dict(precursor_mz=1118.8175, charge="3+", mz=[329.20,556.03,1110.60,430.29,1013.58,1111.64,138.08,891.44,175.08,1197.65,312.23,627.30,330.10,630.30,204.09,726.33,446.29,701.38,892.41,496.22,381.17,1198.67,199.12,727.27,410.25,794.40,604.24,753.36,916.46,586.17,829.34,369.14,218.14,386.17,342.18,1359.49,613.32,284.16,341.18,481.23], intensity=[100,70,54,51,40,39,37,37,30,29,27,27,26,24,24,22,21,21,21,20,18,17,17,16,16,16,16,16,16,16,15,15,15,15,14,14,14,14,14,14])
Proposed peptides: no confident match

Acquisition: The sample was obtained from Mus musculus. Spectra from Orbitrap Fusion Lumos. Low-resolution MS/MS; allow 0.5 m/z on fragment masses.